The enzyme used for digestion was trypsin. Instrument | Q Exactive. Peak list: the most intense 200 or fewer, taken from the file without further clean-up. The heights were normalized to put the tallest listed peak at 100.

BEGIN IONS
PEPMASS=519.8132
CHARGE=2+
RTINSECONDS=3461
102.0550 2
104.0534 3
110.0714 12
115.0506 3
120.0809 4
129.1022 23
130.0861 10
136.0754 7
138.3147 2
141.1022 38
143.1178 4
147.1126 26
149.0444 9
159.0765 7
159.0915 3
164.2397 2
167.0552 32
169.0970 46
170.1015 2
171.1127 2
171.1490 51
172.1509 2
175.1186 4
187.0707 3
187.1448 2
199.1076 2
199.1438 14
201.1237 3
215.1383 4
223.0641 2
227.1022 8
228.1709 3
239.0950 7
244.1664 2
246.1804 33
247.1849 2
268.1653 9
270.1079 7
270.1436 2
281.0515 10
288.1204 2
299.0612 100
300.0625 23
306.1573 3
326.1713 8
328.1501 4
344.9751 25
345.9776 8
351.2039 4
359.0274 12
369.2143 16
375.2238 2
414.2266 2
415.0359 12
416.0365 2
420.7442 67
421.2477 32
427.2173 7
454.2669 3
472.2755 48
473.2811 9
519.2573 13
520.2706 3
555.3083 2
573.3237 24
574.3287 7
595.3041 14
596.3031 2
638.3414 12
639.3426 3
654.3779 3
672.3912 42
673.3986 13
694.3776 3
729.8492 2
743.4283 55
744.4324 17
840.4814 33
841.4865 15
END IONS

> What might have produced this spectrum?
#1 VVPAVTPEVK	very high, 99%

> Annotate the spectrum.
{"420.74": "y8++", "743.43": "y7", "171.15": "a2", "472.28": "y4", "169.10": "internal PA", "672.39": "y6", "141.10": "internal PA-CO", "246.18": "y2", "840.48": "y8", "421.25": "y8++ isotope", "147.11": "y1", "573.32": "y5", "129.10": "y1-H2O", "744.43": "y7 isotope", "369.21": "internal PAVT", "841.49": "y8 isotope", "595.30": "internal PAVTPE", "199.14": "b2", "673.40": "y6 isotope", "130.09": "y1-NH3", "473.28": "y4 isotope", "268.17": "internal VPA", "227.10": "internal PE", "326.17": "internal PEV", "574.33": "y5 isotope", "427.22": "internal VTPE", "328.15": "internal TPE", "143.12": "internal AV-CO", "654.38": "y6-H2O", "201.12": "internal VT", "454.27": "y4-H2O", "228.17": "y2-H2O", "171.11": "internal AV", "555.31": "y5-H2O", "247.18": "y2 isotope", "596.30": "internal PAVTPE isotope", "375.22": "y3", "170.10": "internal PA isotope", "199.11": "internal TP", "102.06": "imm(E)", "172.15": "a2 isotope"}

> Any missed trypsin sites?
No, none.

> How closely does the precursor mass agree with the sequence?
The m/z should be 519.8133 in theory, so the error is -0.2 ppm.